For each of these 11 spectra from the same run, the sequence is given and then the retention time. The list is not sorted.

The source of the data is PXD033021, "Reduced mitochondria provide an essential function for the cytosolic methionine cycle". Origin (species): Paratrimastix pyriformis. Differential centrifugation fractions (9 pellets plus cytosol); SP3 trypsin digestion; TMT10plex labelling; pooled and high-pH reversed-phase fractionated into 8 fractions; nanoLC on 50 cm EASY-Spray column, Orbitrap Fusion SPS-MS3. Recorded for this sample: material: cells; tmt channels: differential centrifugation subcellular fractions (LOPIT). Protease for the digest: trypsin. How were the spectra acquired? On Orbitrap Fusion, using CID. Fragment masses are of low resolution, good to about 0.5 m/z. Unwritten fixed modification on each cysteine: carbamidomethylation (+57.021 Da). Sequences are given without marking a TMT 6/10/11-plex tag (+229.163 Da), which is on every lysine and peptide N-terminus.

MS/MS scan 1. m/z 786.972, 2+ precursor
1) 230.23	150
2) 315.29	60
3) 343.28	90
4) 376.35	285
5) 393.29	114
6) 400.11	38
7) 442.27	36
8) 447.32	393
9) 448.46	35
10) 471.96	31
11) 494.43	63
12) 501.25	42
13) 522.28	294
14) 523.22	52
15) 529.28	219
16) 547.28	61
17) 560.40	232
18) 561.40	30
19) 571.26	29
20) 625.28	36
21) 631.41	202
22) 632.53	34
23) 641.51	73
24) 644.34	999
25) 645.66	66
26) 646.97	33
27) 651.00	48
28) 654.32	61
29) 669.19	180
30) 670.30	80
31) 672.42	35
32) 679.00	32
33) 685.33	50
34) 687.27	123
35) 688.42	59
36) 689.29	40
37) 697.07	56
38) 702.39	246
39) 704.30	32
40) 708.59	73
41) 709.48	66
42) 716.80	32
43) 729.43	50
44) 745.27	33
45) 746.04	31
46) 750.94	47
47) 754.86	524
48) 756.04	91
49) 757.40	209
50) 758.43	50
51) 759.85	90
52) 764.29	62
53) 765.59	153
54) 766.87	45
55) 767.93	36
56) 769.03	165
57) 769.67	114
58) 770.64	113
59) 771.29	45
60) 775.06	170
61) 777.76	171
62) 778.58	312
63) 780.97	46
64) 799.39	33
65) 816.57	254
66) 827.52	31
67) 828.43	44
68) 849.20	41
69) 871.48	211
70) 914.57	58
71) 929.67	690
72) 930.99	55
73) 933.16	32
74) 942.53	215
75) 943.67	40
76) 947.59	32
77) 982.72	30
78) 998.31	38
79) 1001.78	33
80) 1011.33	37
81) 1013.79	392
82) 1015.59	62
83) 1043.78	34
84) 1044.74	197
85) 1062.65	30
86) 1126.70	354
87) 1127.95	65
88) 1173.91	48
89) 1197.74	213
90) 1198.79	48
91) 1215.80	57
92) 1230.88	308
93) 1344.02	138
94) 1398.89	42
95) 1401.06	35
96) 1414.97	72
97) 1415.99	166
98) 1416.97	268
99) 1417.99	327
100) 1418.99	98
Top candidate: LGEDINAAIAK
Match probability: 99%
Ion assignments:
- 376.35: y1
- 447.32: y2
- 560.40: y3
- 631.41: y4
- 702.39: y5
- 816.57: y6
- 929.67: y7
- 1044.74: y8
- 1230.88: y10
- 343.28: b1
- 529.28: b3
- 644.34: b4
- 757.40: b5
- 871.48: b6
- 942.53: b7
- 1126.70: b9
- 1197.74: b10
- 315.29: a1
- 501.25: a3
- 729.43: a5
- 914.57: a7
- 777.76: prec-H2O^2
- 448.46: y2 iso1
- 561.40: y3 iso1
- 632.53: y4 iso1
- 758.43: b5 iso1
- 943.67: b7 iso1
- 1198.79: b10 iso1
Elution time: 104.8 minutes

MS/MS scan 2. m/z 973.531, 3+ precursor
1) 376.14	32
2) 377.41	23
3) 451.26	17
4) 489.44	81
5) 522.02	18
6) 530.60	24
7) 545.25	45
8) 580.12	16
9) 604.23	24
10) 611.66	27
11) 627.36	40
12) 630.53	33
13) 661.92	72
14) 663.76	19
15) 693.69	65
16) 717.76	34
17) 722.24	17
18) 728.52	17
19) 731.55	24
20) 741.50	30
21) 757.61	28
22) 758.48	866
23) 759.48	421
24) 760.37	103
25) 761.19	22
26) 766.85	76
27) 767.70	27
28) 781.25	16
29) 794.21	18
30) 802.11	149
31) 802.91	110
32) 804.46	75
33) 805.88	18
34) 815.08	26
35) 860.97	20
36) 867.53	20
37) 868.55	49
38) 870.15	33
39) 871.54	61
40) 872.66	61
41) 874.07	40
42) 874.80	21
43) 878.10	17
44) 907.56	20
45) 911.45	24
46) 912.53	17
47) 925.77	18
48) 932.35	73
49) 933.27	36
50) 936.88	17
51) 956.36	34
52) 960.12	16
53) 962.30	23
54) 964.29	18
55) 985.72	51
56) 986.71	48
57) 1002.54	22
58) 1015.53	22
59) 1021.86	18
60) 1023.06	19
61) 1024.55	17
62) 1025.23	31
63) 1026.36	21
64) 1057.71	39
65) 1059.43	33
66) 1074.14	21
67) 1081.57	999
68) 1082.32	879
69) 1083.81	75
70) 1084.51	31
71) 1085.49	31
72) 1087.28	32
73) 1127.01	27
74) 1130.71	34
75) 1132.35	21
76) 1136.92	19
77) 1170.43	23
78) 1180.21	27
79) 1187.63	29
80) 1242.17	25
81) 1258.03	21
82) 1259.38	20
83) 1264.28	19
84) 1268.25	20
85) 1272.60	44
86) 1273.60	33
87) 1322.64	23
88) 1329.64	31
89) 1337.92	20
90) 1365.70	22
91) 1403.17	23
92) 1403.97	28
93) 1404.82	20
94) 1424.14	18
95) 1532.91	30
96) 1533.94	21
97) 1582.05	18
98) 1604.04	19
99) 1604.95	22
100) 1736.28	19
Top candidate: FLLNSPWTTIEAMEANLPGDLK
Match probability: 99%
Ion assignments:
- 489.44: y2
- 758.48: y5
- 871.54: y6
- 985.72: y7
- 804.46: b5
- 802.11: b12^2
- 867.53: b13^2
- 759.48: y5 iso1
Elution time: 184.7 minutes

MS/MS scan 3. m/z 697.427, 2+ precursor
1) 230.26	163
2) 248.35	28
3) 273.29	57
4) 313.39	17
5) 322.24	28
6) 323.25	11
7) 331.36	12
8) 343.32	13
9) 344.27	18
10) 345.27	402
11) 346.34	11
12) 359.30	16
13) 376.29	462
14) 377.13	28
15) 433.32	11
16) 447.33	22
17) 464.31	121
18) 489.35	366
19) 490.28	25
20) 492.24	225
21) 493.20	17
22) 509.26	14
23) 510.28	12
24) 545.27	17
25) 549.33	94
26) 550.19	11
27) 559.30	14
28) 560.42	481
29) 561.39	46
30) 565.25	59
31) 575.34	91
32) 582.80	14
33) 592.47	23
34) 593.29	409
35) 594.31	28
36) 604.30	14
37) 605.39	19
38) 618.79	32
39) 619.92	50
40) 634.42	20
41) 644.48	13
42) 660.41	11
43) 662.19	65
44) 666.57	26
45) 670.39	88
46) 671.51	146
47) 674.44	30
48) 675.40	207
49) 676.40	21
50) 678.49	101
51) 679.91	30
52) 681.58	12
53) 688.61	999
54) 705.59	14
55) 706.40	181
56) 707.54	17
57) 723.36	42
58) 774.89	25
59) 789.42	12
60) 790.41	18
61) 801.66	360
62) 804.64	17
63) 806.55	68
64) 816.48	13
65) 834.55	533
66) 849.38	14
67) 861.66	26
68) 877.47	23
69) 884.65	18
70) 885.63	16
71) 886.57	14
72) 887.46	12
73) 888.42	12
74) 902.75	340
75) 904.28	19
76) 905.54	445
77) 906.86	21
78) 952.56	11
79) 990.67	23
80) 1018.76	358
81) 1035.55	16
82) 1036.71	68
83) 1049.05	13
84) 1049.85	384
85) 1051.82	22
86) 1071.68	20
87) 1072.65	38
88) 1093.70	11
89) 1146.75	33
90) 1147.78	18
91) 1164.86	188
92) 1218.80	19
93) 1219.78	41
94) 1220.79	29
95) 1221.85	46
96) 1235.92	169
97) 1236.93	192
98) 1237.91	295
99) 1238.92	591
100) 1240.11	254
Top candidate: DFTLQALK
Match probability: 99%
Ion assignments:
- 376.29: y1
- 489.35: y2
- 560.42: y3
- 801.66: y5
- 902.75: y6
- 1049.85: y7
- 345.27: b1
- 492.24: b2
- 593.29: b3
- 706.40: b4
- 834.55: b5
- 905.54: b6
- 1018.76: b7
- 671.51: y4-NH3
- 575.34: b3-H2O
- 464.31: a2
- 565.25: a3
- 678.49: a4
- 806.55: a5
- 877.47: a6
- 990.67: a7
- 377.13: y1 iso1
- 490.28: y2 iso1
- 493.20: b2 iso1
- 561.39: y3 iso1
- 594.31: b3 iso1
- 707.54: b4 iso1
Elution time: 111.4 minutes

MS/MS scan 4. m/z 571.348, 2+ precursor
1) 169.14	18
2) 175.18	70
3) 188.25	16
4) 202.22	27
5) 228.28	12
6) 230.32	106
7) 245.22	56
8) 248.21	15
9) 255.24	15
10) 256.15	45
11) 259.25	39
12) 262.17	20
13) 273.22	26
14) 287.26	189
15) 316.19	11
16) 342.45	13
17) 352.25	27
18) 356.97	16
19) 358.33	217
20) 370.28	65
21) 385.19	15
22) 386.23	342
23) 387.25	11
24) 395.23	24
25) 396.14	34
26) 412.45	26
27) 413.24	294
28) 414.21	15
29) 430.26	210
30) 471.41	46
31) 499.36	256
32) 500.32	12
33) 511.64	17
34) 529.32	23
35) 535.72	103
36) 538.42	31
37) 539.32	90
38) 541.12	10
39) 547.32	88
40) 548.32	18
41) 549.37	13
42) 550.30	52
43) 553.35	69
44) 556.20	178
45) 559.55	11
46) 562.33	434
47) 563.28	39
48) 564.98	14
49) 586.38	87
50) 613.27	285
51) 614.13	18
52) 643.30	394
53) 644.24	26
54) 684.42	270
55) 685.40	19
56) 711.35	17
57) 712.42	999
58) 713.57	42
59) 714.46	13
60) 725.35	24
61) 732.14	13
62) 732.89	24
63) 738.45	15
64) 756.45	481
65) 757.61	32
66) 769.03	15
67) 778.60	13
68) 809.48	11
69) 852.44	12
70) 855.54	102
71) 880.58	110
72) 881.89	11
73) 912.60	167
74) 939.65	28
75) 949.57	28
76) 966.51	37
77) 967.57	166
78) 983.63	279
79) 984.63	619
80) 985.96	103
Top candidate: GVLGGVPASR
Match probability: 99%
Ion assignments:
- 175.18: y1
- 430.26: y4
- 529.32: y5
- 586.38: y6
- 643.30: y7
- 756.45: y8
- 855.54: y9
- 287.26: b1
- 386.23: b2
- 499.36: b3
- 613.27: b5
- 712.42: b6
- 880.58: b8
- 967.57: b9
- 245.22: y2-NH3
- 413.24: y4-NH3
- 256.15: y5-H2O^2
- 538.42: b4-H2O
- 539.32: b4-NH3
- 949.57: b9-H2O
- 259.25: a1
- 358.33: a2
- 471.41: a3
- 939.65: a9
- 562.33: prec-H2O^2
- 387.25: b2 iso1
- 414.21: y4-NH3 iso1
- 500.32: b3 iso1
- 614.13: b5 iso1
- 644.24: y7 iso1
- 713.57: b6 iso1
- 757.61: y8 iso1
Elution time: 68.5 minutes

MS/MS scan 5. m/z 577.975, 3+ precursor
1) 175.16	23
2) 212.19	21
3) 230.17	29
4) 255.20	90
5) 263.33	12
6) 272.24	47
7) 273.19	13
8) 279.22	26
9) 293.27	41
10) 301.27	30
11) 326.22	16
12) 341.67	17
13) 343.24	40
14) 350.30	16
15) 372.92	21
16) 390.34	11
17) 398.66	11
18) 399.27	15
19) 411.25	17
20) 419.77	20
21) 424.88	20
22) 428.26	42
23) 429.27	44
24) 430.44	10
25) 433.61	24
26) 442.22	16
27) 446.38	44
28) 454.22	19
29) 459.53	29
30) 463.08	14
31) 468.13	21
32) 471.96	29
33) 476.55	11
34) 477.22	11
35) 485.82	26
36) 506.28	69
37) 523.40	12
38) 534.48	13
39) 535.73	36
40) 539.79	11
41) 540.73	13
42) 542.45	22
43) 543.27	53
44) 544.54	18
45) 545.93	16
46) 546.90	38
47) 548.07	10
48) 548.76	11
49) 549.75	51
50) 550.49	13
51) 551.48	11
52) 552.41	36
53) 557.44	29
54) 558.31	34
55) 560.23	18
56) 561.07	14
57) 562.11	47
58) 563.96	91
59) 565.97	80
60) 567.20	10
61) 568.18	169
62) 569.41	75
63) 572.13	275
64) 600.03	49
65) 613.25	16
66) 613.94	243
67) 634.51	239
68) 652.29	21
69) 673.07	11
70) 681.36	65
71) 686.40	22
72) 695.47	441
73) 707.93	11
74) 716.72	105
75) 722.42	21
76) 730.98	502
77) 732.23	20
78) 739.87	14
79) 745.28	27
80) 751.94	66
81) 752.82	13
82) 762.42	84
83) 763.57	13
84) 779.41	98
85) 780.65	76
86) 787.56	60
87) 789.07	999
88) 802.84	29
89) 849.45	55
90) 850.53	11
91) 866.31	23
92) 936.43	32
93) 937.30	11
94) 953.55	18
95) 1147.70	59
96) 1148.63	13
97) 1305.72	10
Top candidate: AQRPNSSQGAYAPR
Match probability: 99%
Ion assignments:
- 175.16: y1
- 272.24: y2
- 343.24: y3
- 506.28: y4
- 634.51: y6
- 762.42: y7
- 849.45: y8
- 936.43: y9
- 1147.70: y11
- 652.29: y12^2
- 716.72: y13^2
- 301.27: b1
- 429.27: b2
- 293.27: b3^2
- 485.82: b7^2
- 549.75: b8^2
- 613.94: b10^2
- 695.47: b11^2
- 730.98: b12^2
- 779.41: b13^2
- 255.20: y2-NH3
- 565.97: y11-NH3^2
- 686.40: b11-H2O^2
- 557.44: a3
- 572.13: prec-H2O^3
- 430.44: b2 iso1
- 763.57: y7 iso1
- 850.53: y8 iso1
- 937.30: y9 iso1
- 1148.63: y11 iso1
Elution time: 33.8 minutes

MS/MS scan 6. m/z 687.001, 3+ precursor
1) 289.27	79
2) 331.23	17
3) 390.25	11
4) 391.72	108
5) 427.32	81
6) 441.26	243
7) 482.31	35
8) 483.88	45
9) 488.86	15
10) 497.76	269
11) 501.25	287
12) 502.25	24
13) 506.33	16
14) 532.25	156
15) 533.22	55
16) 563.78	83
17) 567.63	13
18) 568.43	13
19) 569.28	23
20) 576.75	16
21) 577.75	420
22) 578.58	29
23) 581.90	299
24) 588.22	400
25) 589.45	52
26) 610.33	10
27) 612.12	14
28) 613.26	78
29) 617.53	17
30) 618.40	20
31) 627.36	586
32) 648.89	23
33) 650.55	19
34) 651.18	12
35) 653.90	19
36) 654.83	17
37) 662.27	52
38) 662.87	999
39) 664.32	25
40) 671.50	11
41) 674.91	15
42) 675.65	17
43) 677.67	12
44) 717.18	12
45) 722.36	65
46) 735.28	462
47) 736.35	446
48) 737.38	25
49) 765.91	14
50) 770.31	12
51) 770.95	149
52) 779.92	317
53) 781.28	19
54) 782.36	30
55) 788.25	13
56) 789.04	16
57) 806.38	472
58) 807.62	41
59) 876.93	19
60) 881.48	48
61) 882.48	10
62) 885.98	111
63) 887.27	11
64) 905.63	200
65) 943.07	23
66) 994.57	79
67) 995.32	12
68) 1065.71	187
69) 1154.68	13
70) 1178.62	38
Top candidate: DHQGDVLCVAFSPDNR
Match probability: 99%
Ion assignments:
- 289.27: y2
- 501.25: y4
- 588.22: y5
- 735.28: y6
- 806.38: y7
- 905.63: y8
- 1065.71: y9
- 1178.62: y10
- 482.31: b2
- 782.36: b5
- 391.72: b5^2
- 881.48: b6
- 441.26: b6^2
- 994.57: b7
- 497.76: b7^2
- 577.75: b8^2
- 627.36: b9^2
- 662.87: b10^2
- 779.92: b12^2
- 885.98: b14^2
- 943.07: b15^2
- 618.40: b9-H2O^2
- 770.95: b12-H2O^2
- 502.25: y4 iso1
- 882.48: b6 iso1
Elution time: 88.7 minutes

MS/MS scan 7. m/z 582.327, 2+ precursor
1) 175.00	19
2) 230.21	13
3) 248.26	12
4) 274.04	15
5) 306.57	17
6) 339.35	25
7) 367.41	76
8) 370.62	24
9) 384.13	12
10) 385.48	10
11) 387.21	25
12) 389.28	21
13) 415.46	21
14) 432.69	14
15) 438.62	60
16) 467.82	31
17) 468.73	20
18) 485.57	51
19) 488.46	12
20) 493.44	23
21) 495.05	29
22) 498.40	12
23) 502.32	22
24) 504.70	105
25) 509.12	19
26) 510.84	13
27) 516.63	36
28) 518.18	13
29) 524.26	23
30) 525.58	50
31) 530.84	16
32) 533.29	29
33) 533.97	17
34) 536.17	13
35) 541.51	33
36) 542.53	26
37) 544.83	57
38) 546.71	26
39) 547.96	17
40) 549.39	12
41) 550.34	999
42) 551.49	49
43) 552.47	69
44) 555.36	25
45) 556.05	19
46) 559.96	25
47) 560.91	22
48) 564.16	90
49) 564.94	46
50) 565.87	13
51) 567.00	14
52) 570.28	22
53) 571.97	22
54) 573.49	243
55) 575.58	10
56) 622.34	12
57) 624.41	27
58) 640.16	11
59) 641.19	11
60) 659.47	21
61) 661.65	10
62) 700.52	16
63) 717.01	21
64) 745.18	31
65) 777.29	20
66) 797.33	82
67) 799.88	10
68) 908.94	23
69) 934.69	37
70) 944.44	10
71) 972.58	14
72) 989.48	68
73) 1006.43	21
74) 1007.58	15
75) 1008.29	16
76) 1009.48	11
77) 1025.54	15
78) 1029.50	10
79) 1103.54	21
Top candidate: HHSGEVLR
Match probability: 98%
Ion assignments:
- 516.63: y4
- 797.33: y7
- 367.41: b1
- 504.70: b2
- 555.36: y5-H2O
- 339.35: a1
Elution time: 24.9 minutes

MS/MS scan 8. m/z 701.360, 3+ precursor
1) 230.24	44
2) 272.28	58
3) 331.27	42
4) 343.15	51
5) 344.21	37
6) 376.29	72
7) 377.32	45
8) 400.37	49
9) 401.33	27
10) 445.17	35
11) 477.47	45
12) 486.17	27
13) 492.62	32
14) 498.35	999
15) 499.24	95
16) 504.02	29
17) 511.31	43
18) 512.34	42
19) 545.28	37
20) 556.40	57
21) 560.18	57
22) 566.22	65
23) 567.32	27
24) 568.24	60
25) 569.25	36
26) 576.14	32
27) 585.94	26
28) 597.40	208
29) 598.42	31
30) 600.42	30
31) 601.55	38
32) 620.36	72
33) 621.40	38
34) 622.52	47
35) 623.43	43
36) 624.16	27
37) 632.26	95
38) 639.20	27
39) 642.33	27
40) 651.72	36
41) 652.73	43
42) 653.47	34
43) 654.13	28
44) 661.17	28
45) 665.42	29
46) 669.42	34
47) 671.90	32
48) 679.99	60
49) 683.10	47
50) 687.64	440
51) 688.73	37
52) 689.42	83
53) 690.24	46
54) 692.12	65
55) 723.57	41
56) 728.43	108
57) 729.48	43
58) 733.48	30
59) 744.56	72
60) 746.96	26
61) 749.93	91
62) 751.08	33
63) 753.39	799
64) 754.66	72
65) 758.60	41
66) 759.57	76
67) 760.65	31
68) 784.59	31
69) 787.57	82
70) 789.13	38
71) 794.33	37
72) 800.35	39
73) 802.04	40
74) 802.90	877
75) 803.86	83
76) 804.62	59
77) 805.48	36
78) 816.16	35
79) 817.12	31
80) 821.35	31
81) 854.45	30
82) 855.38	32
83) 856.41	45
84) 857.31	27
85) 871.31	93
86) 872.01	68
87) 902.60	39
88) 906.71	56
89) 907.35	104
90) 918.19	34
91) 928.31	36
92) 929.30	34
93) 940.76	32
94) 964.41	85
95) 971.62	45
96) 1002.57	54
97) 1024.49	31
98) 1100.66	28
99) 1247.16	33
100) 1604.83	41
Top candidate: TPQMPSMEDQMVPILR
Match probability: 99%
Ion assignments:
- 498.35: y4
- 597.40: y5
- 728.43: y6
- 856.41: y7
- 971.62: y8
- 1100.66: y9
- 331.27: b1
- 556.40: b3
- 871.31: b6
- 1002.57: b7
- 566.22: b8^2
- 687.64: b10^2
- 753.39: b11^2
- 1604.83: b12
- 802.90: b12^2
- 964.41: b15^2
- 854.45: b6-NH3
- 400.37: a2
- 499.24: y4 iso1
- 598.42: y5 iso1
- 729.48: y6 iso1
- 857.31: y7 iso1
Elution time: 127.9 minutes

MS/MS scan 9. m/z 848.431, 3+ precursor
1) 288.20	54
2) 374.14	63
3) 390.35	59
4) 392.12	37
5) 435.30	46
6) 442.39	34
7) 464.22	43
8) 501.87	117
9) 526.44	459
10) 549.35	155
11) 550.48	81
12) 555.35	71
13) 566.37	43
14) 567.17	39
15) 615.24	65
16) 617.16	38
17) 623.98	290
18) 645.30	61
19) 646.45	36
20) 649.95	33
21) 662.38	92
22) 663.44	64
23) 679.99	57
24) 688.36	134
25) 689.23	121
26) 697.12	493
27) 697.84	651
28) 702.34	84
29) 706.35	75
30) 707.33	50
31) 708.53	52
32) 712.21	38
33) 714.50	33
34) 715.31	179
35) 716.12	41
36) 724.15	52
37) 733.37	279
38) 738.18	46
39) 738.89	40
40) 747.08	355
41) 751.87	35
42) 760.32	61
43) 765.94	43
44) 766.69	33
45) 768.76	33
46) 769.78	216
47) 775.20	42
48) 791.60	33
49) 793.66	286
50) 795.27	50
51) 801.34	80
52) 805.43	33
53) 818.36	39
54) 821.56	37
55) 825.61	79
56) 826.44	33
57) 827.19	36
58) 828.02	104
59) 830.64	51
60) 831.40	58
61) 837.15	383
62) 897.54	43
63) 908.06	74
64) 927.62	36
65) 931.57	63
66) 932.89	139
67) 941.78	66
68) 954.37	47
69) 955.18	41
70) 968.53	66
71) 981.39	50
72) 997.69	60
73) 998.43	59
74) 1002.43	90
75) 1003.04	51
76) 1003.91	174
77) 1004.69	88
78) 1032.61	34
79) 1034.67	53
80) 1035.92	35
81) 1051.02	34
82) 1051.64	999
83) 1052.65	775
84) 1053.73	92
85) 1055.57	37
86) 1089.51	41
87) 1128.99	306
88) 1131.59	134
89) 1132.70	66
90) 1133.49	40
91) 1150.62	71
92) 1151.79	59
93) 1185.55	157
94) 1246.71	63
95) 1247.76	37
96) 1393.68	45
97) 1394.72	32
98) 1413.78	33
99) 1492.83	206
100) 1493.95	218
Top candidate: VLIM[Oxidation]DNAEDM[Oxidation]VPEYLNFIR
Match probability: 99%
Ion assignments:
- 288.20: y2
- 435.30: y3
- 549.35: y4
- 662.38: y5
- 825.61: y6
- 1051.64: y8
- 526.44: y8^2
- 1150.62: y9
- 442.39: b2
- 555.35: b3
- 702.34: b4
- 931.57: b6
- 1002.43: b7
- 501.87: b7^2
- 1131.59: b8
- 1246.71: b9
- 623.98: b9^2
- 1393.68: b10
- 697.12: b10^2
- 1492.83: b11
- 747.08: b11^2
- 1128.99: b17^2
- 1185.55: b18^2
- 688.36: b10-H2O^2
- 932.89: b14-H2O^2 or b14-NH3^2
- 826.44: y6 iso1
- 1052.65: y8 iso1
- 1151.79: y9 iso1
- 1247.76: b9 iso1
- 1394.72: b10 iso1
- 1493.95: b11 iso1
Elution time: 150.4 minutes

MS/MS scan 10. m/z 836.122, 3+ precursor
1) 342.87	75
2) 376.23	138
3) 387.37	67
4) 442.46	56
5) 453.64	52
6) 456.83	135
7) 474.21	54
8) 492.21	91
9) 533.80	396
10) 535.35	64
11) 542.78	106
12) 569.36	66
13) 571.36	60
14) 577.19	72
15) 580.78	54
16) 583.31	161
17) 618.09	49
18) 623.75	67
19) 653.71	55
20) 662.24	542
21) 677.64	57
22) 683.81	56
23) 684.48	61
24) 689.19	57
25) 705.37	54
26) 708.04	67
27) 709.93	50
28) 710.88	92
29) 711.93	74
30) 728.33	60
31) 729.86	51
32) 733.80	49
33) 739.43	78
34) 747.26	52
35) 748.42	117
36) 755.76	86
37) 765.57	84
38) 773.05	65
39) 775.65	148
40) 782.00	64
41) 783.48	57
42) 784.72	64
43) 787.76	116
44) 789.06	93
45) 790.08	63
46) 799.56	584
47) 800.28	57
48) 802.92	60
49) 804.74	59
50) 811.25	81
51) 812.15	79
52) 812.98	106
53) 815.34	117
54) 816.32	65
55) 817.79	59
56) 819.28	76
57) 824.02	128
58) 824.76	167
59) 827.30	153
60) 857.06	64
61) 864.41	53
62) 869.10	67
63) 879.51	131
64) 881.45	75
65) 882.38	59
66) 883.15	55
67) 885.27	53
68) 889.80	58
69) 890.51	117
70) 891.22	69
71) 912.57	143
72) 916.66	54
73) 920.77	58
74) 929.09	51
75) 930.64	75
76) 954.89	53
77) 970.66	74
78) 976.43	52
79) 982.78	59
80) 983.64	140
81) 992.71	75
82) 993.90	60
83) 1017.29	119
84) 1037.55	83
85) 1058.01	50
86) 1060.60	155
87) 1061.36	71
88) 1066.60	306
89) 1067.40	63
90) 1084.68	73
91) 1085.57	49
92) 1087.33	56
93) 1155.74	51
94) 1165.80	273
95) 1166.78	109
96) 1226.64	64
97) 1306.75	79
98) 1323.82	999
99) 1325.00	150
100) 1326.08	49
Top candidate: VIELDLATVPAYLNGPHSPDR
Match probability: 99%
Ion assignments:
- 474.21: y4
- 765.57: y7
- 879.51: y8
- 1226.64: y11
- 1323.82: y12
- 662.24: y12^2
- 442.46: b2
- 571.36: b3
- 684.48: b4
- 799.56: b5
- 456.83: b6^2
- 983.64: b7
- 1084.68: b8
- 1017.29: b17^2
- 1060.60: b18^2
- 748.42: y7-NH3
- 789.06: y15-H2O^2
- 1165.80: b9-H2O
- 1085.57: b8 iso1
- 1325.00: y12 iso1
Elution time: 133.7 minutes

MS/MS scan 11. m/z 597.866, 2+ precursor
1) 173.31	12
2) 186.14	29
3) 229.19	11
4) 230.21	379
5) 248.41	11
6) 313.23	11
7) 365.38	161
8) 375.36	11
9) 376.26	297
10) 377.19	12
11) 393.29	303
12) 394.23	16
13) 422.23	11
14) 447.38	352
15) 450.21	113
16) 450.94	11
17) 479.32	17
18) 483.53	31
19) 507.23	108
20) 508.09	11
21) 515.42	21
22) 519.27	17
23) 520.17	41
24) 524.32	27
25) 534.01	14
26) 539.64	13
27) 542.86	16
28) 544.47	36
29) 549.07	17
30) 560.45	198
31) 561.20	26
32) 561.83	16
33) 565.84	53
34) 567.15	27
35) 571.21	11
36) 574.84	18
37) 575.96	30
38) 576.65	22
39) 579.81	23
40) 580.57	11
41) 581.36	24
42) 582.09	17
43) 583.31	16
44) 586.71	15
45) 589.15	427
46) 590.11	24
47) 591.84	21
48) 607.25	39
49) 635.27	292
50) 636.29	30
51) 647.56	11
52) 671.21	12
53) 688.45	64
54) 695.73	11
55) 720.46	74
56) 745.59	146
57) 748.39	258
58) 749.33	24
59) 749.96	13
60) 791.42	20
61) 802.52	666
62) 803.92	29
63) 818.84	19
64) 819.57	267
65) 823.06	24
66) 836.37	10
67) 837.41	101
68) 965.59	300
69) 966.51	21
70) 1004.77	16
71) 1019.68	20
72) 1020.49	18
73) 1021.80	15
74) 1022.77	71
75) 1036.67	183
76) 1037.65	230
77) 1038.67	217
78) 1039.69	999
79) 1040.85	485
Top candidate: YGGQLAK
Match probability: 99%
Ion assignments:
- 376.26: y1
- 447.38: y2
- 560.45: y3
- 688.45: y4
- 745.59: y5
- 802.52: y6
- 393.29: b1
- 450.21: b2
- 507.23: b3
- 635.27: b4
- 748.39: b5
- 819.57: b6
- 365.38: a1
- 720.46: a5
- 791.42: a6
- 589.15: prec-H2O^2
- 377.19: y1 iso1
- 394.23: b1 iso1
- 508.09: b3 iso1
- 636.29: b4 iso1
- 749.33: b5 iso1
Elution time: 63.9 minutes